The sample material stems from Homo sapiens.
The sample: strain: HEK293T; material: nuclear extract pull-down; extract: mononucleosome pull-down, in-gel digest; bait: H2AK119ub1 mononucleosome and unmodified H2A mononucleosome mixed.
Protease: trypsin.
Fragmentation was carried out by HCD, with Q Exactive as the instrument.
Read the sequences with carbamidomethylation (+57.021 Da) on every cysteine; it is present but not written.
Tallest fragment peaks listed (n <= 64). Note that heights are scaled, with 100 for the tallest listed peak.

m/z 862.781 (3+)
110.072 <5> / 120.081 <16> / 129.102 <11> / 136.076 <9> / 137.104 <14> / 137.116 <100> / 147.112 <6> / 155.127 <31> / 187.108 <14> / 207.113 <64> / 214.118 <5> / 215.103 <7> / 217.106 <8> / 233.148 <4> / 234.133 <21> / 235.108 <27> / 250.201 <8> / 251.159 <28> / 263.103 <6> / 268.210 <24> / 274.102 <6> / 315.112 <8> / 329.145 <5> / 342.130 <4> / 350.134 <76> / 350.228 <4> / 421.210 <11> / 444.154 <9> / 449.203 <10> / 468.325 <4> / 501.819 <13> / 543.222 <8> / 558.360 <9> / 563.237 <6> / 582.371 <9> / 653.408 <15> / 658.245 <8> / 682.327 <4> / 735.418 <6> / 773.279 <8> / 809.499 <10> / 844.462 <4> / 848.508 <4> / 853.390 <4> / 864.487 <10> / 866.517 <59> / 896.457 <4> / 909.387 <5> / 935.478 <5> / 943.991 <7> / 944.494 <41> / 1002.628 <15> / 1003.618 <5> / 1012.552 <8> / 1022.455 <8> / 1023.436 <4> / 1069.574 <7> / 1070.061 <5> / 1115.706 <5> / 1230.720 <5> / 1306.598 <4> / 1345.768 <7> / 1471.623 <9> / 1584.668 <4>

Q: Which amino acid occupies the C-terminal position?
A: Residue: lysine (K).

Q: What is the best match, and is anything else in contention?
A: SFDVNK[Label:13C(6)15N(2)]PGCEVDDLK[Label:13C(6)15N(2)]GGVAGGSILK[Label:13C(6)15N(2)], very strong

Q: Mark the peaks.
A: Imm-F at 120.081; y1-H2O at 137.116; y1 at 155.127; int DV-CO at 187.108; a2 at 207.113; int VN at 214.118; int DV at 215.103; b2 at 235.108; y2-H2O at 250.201; int NK[Label:13C(6)15N(2)] at 251.159; int FD at 263.103; y2 at 268.210; int PGC at 315.112; int DVN at 329.145; b3 at 350.134; int VNK[Label:13C(6)15N(2)] at 350.228; a4 at 421.210; int PGCE at 444.154; b4 at 449.203; y4 at 468.325; y11 2+ at 501.819; int PGCEV at 543.222; y12 2+ at 558.360; y6 at 582.371; y7 at 653.408; int PGCEVD at 658.245; b6-NH3 at 682.327; y9 at 809.499; y10-H2O at 848.508; y10 at 866.517; y19-H2O 2+ at 935.478; y19 2+ at 944.494; y11 at 1002.628; y20 2+ at 1012.552; y21 2+ at 1069.574; y12 at 1115.706; y14 at 1345.768; b13 at 1471.623

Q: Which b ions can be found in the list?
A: b2, b3, b4 and b13.

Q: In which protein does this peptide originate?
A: Eukaryotic translation initiation factor 2 subunit 3B (EIF2S3B, Q2VIR3), residues 261 to 285; it is shared, with other genes numbering 1.

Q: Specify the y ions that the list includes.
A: y1, y2, y4, y6, y7, y9, y10, y11, y12, y14, y19, y20 and y21.

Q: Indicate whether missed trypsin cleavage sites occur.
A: Zero.